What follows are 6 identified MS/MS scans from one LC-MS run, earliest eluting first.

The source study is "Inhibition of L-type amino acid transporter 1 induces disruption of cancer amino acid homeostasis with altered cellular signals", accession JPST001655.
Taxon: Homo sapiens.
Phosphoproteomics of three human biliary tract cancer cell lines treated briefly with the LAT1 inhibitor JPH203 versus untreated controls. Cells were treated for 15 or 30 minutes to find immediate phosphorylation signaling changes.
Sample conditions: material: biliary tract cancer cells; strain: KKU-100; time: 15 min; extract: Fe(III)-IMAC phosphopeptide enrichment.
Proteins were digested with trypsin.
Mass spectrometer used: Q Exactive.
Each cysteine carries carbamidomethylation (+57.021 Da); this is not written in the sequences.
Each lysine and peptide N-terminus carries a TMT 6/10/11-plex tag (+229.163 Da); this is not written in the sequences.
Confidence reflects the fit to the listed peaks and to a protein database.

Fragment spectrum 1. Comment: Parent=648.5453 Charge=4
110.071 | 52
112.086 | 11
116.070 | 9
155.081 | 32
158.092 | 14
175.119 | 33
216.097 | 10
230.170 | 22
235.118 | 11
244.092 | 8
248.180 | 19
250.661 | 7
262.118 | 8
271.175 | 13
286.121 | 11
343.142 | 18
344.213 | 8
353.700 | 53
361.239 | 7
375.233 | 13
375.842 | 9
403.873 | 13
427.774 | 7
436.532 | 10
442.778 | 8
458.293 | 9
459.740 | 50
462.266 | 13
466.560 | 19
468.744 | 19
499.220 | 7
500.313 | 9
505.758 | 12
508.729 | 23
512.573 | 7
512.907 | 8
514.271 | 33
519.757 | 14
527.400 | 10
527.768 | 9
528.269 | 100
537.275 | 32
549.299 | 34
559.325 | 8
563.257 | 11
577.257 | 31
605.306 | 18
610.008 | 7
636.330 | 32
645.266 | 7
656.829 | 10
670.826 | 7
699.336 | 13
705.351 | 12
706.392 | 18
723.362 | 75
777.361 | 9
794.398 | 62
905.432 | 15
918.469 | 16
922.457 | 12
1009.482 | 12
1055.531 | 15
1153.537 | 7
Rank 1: NRHS[+79.9663]PDHPGMGSSQASSSSSLR, 99%
Calculated mass: 2590.1547 Da
Backbone bonds with an ion: 16 of 21
Organism: Homo sapiens
Measured neutral mass: 2590.152 Da
Order taken from the database: H3-D6, P8-G9, S20-L21
Annotated peaks:
110.071 | 52 <Imm-H>
112.086 | 11 <Imm-R-NH3>
116.070 | 9 <?>
155.081 | 32 <int(PG)>
158.092 | 14 <y1-NH3+>
175.119 | 33 <y1+>
216.097 | 10 <int(SQ)>
230.170 | 22 <intact tag>
235.118 | 11 <int(HP)>
244.092 | 8 <?>
248.180 | 19 <?>
250.661 | 7 <b2++>
262.118 | 8 <?>
271.175 | 13 <y2-NH3+>
286.121 | 11 <int(PGM)>
343.142 | 18 <int(PGMG)>
344.213 | 8 <b1+>
353.700 | 53 <b4-H3PO4++>
361.239 | 7 <?>
375.233 | 13 <y3+>
375.842 | 9 <?>
403.873 | 13 <?>
427.774 | 7 <?>
436.532 | 10 <b9+++>
442.778 | 8 <?>
458.293 | 9 <?>
459.740 | 50 <b6-H3PO4++>
462.266 | 13 <y4+>
466.560 | 19 <?>
468.744 | 19 <?>
499.220 | 7 <b11+++>
500.313 | 9 <b2+>
505.758 | 12 <?>
508.729 | 23 <b6++>
512.573 | 7 <?>
512.907 | 8 <?>
514.271 | 33 <?>
519.757 | 14 <?>
527.400 | 10 <?>
527.768 | 9 <?>
528.269 | 100 <b7-H3PO4++>
537.275 | 32 <?>
549.299 | 34 <y5+>
559.325 | 8 <?>
563.257 | 11 <?>
577.257 | 31 <b7++>
605.306 | 18 <b9-H3PO4++>
610.008 | 7 <?>
636.330 | 32 <y6+>
645.266 | 7 <?>
656.829 | 10 <?>
670.826 | 7 <b10-H3PO4++>
699.336 | 13 <b11-H3PO4++>
705.351 | 12 <y7-H2O+>
706.392 | 18 <b4-H3PO4+>
723.362 | 75 <y7+>
777.361 | 9 <?>
794.398 | 62 <y8+>
905.432 | 15 <y9-NH3+>
918.469 | 16 <b6-H3PO4+>
922.457 | 12 <y9+>
1009.482 | 12 <y10+>
1055.531 | 15 <b7-H3PO4+>
1153.537 | 7 <y12+>

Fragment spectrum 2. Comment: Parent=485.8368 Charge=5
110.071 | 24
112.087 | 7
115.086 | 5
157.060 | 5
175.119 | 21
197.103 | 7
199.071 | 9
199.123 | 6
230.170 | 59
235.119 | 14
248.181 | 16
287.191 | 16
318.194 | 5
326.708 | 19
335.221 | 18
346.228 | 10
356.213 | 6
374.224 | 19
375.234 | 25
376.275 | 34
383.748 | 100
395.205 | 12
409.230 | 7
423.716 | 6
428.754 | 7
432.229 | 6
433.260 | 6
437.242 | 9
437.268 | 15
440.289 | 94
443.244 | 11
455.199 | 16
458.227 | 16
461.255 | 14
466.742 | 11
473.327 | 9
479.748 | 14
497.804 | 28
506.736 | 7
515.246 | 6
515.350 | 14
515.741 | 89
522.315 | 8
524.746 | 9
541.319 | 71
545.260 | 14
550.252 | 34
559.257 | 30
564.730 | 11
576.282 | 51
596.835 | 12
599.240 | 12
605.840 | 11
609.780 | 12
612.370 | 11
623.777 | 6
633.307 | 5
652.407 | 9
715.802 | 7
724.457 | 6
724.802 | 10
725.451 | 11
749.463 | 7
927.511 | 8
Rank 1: GSSDGRGS[+79.9663]DSESDLPHRK, 95%
Calculated mass: 2424.1436 Da
Backbone bonds with an ion: 15 of 17
Organism: Homo sapiens
Measured neutral mass: 2424.148 Da
Order taken from the database: S8-D9, H16-R17
Annotated peaks:
110.071 | 24 <Imm-H>
112.087 | 7 <Imm-R-NH3>
115.086 | 5 <?>
157.060 | 5 <?>
175.119 | 21 <?>
197.103 | 7 <?>
199.071 | 9 <?>
199.123 | 6 <?>
230.170 | 59 <intact tag>
235.119 | 14 <int(PH)>
248.181 | 16 <?>
287.191 | 16 <b1+>
318.194 | 5 <?>
326.708 | 19 <y3-NH3++>
335.221 | 18 <y3++>
346.228 | 10 <a2+>
356.213 | 6 <b2-H2O+>
374.224 | 19 <b2+>
375.234 | 25 <y4-NH3++>
376.275 | 34 <y1+>
383.748 | 100 <y4++>
395.205 | 12 <b6++>
409.230 | 7 <?>
423.716 | 6 <b7++>
428.754 | 7 <?>
432.229 | 6 <?>
433.260 | 6 <a3+>
437.242 | 9 <?>
437.268 | 15 <?>
440.289 | 94 <y5++>
443.244 | 11 <b3-H2O+>
455.199 | 16 <?>
458.227 | 16 <b8-H3PO4++>
461.255 | 14 <b3+>
466.742 | 11 <?>
473.327 | 9 <?>
479.748 | 14 <?>
497.804 | 28 <y6++>
506.736 | 7 <?>
515.246 | 6 <?>
515.350 | 14 <y2-NH3+>
515.741 | 89 <b9-H3PO4++>
522.315 | 8 <?>
524.746 | 9 <?>
541.319 | 71 <y7++>
545.260 | 14 <?>
550.252 | 34 <?>
559.257 | 30 <b10-H3PO4++>
564.730 | 11 <b9++>
576.282 | 51 <b4+>
596.835 | 12 <y8-H2O++>
599.240 | 12 <b10-H2O++>
605.840 | 11 <y8++>
609.780 | 12 <?>
612.370 | 11 <?>
623.777 | 6 <b11-H3PO4++>
633.307 | 5 <b5+>
652.407 | 9 <y3-NH3+>
715.802 | 7 <?>
724.457 | 6 <?>
724.802 | 10 <b13-H3PO4++>
725.451 | 11 <?>
749.463 | 7 <y4-NH3+>
927.511 | 8 <?>

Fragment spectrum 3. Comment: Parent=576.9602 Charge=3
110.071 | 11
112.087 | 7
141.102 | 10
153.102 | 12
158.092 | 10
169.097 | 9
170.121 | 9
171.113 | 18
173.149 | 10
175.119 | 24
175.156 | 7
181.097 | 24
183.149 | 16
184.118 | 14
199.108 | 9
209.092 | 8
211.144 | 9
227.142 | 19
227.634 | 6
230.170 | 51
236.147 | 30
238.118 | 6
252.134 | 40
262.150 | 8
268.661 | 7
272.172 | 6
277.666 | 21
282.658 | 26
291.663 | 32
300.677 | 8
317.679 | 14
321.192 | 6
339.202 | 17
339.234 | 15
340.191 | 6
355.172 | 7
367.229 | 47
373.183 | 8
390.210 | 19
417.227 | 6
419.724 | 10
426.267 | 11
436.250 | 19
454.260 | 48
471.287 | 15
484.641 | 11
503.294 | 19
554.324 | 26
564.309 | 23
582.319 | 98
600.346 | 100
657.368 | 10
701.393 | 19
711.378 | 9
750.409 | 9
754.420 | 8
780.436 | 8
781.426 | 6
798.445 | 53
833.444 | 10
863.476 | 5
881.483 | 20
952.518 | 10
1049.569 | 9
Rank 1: HSQPAT[+79.9663]PTPLQSR, 99%
Calculated mass: 1727.8559 Da
Backbone bonds with an ion: 12 of 12
Organism: Homo sapiens
Measured neutral mass: 1727.859 Da
Order taken from the database: none
Annotated peaks:
110.071 | 11 <Imm-H>
112.087 | 7 <Imm-R-NH3>
141.102 | 10 <int(PA-CO)>
153.102 | 12 <?>
158.092 | 10 <y1-NH3+>
169.097 | 9 <int(PA)>
170.121 | 9 <?>
171.113 | 18 <int(PT-CO)>
173.149 | 10 <?>
175.119 | 24 <y1+>
175.156 | 7 <?>
181.097 | 24 <int(PT-H2O)>
183.149 | 16 <int(PL-CO)>
184.118 | 14 <b1++>
199.108 | 9 <int(PT)>
209.092 | 8 <?>
211.144 | 9 <int(PL)>
227.142 | 19 <?>
227.634 | 6 <b2++>
230.170 | 51 <intact tag>
236.147 | 30 <?>
238.118 | 6 <?>
252.134 | 40 <?>
262.150 | 8 <y2+>
268.661 | 7 <?>
272.172 | 6 <?>
277.666 | 21 <?>
282.658 | 26 <b3-H2O++>
291.663 | 32 <b3++>
300.677 | 8 <y5++>
317.679 | 14 <?>
321.192 | 6 <?>
339.202 | 17 <int(PLQ)>
339.234 | 15 <a1+>
340.191 | 6 <b4++>
355.172 | 7 <?>
367.229 | 47 <b1+>
373.183 | 8 <y3-NH3+>
390.210 | 19 <y3+>
417.227 | 6 <b6-H3PO4++>
419.724 | 10 <?>
426.267 | 11 <a2+>
436.250 | 19 <b2-H2O+>
454.260 | 48 <b2+>
471.287 | 15 <?>
484.641 | 11 <?>
503.294 | 19 <y4+>
554.324 | 26 <a3+>
564.309 | 23 <b3-H2O+>
582.319 | 98 <b3+>
600.346 | 100 <y5+>
657.368 | 10 <?>
701.393 | 19 <y6+>
711.378 | 9 <?>
750.409 | 9 <b5+>
754.420 | 8 <?>
780.436 | 8 <y7-H2O+>
781.426 | 6 <y7-NH3+>
798.445 | 53 <y7+>
833.444 | 10 <b6-H3PO4+>
863.476 | 5 <?>
881.483 | 20 <y8-H3PO4+>
952.518 | 10 <y9-H3PO4+>
1049.569 | 9 <y10-H3PO4+>

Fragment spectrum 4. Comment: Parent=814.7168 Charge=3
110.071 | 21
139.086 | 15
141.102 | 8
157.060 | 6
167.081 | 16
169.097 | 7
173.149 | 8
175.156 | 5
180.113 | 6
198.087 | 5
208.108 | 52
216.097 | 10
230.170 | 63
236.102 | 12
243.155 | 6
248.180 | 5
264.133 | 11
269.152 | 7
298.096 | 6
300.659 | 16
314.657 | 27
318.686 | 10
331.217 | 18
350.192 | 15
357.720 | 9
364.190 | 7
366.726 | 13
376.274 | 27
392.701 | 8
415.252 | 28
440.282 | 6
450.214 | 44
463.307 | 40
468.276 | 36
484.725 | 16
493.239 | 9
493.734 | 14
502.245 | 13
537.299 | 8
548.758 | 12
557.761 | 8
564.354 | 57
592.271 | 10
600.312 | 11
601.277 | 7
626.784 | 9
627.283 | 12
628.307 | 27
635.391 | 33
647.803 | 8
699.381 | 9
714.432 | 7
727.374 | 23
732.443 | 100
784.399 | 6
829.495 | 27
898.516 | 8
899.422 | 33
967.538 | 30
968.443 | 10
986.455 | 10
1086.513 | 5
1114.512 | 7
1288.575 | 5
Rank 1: THCVGDSQSSASS[+79.9663]PPATSK, 90%; THCVGDSQSSAS[+79.9663]SPPATSK, 5%
Localization is not certain.
Calculated mass: 2441.1300 Da
Backbone bonds with an ion: 16 of 18
Organism: Homo sapiens
Measured neutral mass: 2441.129 Da
Order taken from the database: A11-S13
Annotated peaks, taking the likeliest candidate:
110.071 | 21 <Imm-H>
139.086 | 15 <?>
141.102 | 8 <int(PA-CO)>
157.060 | 6 <?>
167.081 | 16 <?>
169.097 | 7 <int(PA)>
173.149 | 8 <?>
175.156 | 5 <?>
180.113 | 6 <?>
198.087 | 5 <int(SQ-H2O)>
208.108 | 52 <?>
216.097 | 10 <int(SQ)>
230.170 | 63 <intact tag>
236.102 | 12 <?>
243.155 | 6 <?>
248.180 | 5 <?>
264.133 | 11 <?>
269.152 | 7 <?>
298.096 | 6 <int(HC)>
300.659 | 16 <?>
314.657 | 27 <b3++>
318.686 | 10 <?>
331.217 | 18 <b1+>
350.192 | 15 <?>
357.720 | 9 <y5-H2O++>
364.190 | 7 <b4++>
366.726 | 13 <y5++>
376.274 | 27 <y1+>
392.701 | 8 <b5++>
415.252 | 28 <y6++>
440.282 | 6 <a2+>
450.214 | 44 <b6++>
463.307 | 40 <y2+>
468.276 | 36 <b2+>
484.725 | 16 <b7-H2O++>
493.239 | 9 <?>
493.734 | 14 <b7++>
502.245 | 13 <?>
537.299 | 8 <?>
548.758 | 12 <b8-H2O++>
557.761 | 8 <b8++>
564.354 | 57 <y3+>
592.271 | 10 <b9-H2O++>
600.312 | 11 <a3+>
601.277 | 7 <b9++>
626.784 | 9 <?>
627.283 | 12 <?>
628.307 | 27 <b3+>
635.391 | 33 <y4+>
647.803 | 8 <?>
699.381 | 9 <a4+>
714.432 | 7 <y5-H2O+>
727.374 | 23 <b4+>
732.443 | 100 <y5+>
784.399 | 6 <b5+>
829.495 | 27 <y6+>
898.516 | 8 <y7-H3PO4+>
899.422 | 33 <b6+>
967.538 | 30 <?>
968.443 | 10 <b7-H2O+>
986.455 | 10 <b7+>
1086.513 | 5 <a8+>
1114.512 | 7 <b8+>
1288.575 | 5 <b10+>

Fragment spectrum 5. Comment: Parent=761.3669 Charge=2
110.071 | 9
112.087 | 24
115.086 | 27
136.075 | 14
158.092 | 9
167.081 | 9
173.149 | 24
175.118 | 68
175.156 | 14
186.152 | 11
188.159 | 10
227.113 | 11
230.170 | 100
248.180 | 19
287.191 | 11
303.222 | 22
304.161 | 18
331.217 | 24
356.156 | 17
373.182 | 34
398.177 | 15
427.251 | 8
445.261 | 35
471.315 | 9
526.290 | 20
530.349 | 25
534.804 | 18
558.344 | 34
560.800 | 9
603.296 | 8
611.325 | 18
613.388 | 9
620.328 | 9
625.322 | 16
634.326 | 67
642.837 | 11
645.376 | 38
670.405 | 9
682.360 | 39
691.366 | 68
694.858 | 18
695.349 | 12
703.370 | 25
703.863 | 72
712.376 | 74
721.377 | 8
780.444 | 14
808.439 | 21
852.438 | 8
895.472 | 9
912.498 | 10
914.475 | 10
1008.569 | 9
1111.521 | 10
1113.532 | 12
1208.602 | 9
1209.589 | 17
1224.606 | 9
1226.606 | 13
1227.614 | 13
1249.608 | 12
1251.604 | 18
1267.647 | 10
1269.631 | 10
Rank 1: TNLSYSRS[+79.9663]ER, 99%
Calculated mass: 1520.7187 Da
Backbone bonds with an ion: 9 of 9
Organism: Homo sapiens
Measured neutral mass: 1520.719 Da
Order taken from the database: none
Annotated peaks:
110.071 | 9 <?>
112.087 | 24 <Imm-R-NH3>
115.086 | 27 <?>
136.075 | 14 <Imm-Y>
158.092 | 9 <y1-NH3+>
167.081 | 9 <?>
173.149 | 24 <?>
175.118 | 68 <y1+>
175.156 | 14 <?>
186.152 | 11 <?>
188.159 | 10 <?>
227.113 | 11 <?>
230.170 | 100 <intact tag>
248.180 | 19 <?>
287.191 | 11 <?>
303.222 | 22 <a1+>
304.161 | 18 <y2+>
331.217 | 24 <b1+>
356.156 | 17 <?>
373.182 | 34 <y3-H3PO4+>
398.177 | 15 <?>
427.251 | 8 <b2-H2O+>
445.261 | 35 <b2+>
471.315 | 9 <?>
526.290 | 20 <b7++>
530.349 | 25 <a3+>
534.804 | 18 <?>
558.344 | 34 <b3+>
560.800 | 9 <b8-H3PO4++>
603.296 | 8 <?>
611.325 | 18 <?>
613.388 | 9 <?>
620.328 | 9 <?>
625.322 | 16 <b9-H3PO4++>
634.326 | 67 <?>
642.837 | 11 <?>
645.376 | 38 <b4+>
670.405 | 9 <?>
682.360 | 39 <?>
691.366 | 68 <?>
694.858 | 18 <?>
695.349 | 12 <?>
703.370 | 25 <?>
703.863 | 72 <?>
712.376 | 74 <prec-H3PO4++>
721.377 | 8 <?>
780.444 | 14 <a5+>
808.439 | 21 <b5+>
852.438 | 8 <?>
895.472 | 9 <b6+>
912.498 | 10 <?>
914.475 | 10 <?>
1008.569 | 9 <?>
1111.521 | 10 <?>
1113.532 | 12 <?>
1208.602 | 9 <?>
1209.589 | 17 <?>
1224.606 | 9 <?>
1226.606 | 13 <?>
1227.614 | 13 <?>
1249.608 | 12 <?>
1251.604 | 18 <?>
1267.647 | 10 <?>
1269.631 | 10 <?>

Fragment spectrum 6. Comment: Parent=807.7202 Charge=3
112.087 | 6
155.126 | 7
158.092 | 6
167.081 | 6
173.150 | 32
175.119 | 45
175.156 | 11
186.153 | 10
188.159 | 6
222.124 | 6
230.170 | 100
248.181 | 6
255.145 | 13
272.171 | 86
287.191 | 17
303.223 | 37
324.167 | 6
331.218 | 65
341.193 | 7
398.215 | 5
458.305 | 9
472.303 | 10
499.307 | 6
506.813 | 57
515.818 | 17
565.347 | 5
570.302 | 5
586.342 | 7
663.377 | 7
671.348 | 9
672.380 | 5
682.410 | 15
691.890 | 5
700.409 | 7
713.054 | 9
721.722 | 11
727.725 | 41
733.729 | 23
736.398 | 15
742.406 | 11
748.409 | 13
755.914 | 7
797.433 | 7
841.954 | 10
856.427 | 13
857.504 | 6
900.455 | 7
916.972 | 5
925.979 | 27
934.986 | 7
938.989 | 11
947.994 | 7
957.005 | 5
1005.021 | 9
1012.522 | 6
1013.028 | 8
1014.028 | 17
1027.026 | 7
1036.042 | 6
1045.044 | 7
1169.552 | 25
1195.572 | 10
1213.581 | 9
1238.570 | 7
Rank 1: TPASKS[+79.9663]PSEGQTATTS[+79.9663]PR, 90%
Calculated mass: 2420.1391 Da
Backbone bonds with an ion: 6 of 17
Organism: Homo sapiens
Measured neutral mass: 2420.139 Da
Order taken from the database: P2-A3, S6-S16
Annotated peaks:
112.087 | 6 <Imm-R-NH3>
155.126 | 7 <?>
158.092 | 6 <y1-NH3+>
167.081 | 6 <?>
173.150 | 32 <?>
175.119 | 45 <y1+>
175.156 | 11 <?>
186.153 | 10 <?>
188.159 | 6 <?>
222.124 | 6 <?>
230.170 | 100 <intact tag>
248.181 | 6 <?>
255.145 | 13 <y2-NH3+>
272.171 | 86 <y2+>
287.191 | 17 <?>
303.223 | 37 <a1+>
324.167 | 6 <?>
331.218 | 65 <b1+>
341.193 | 7 <y3-H3PO4+>
398.215 | 5 <?>
458.305 | 9 <?>
472.303 | 10 <b5++>
499.307 | 6 <b3+>
506.813 | 57 <b6-H3PO4++>
515.818 | 17 <?>
565.347 | 5 <?>
570.302 | 5 <?>
586.342 | 7 <b4+>
663.377 | 7 <b9-H3PO4++>
671.348 | 9 <?>
672.380 | 5 <?>
682.410 | 15 <?>
691.890 | 5 <b10-H3PO4++>
700.409 | 7 <?>
713.054 | 9 <?>
721.722 | 11 <?>
727.725 | 41 <?>
733.729 | 23 <?>
736.398 | 15 <?>
742.406 | 11 <?>
748.409 | 13 <?>
755.914 | 7 <b11-H3PO4++>
797.433 | 7 <?>
841.954 | 10 <b13-H3PO4++>
856.427 | 13 <?>
857.504 | 6 <?>
900.455 | 7 <y9-H3PO4+>
916.972 | 5 <?>
925.979 | 27 <?>
934.986 | 7 <?>
938.989 | 11 <?>
947.994 | 7 <?>
957.005 | 5 <?>
1005.021 | 9 <?>
1012.522 | 6 <?>
1013.028 | 8 <?>
1014.028 | 17 <?>
1027.026 | 7 <?>
1036.042 | 6 <?>
1045.044 | 7 <?>
1169.552 | 25 <?>
1195.572 | 10 <?>
1213.581 | 9 <y12-H3PO4+>
1238.570 | 7 <?>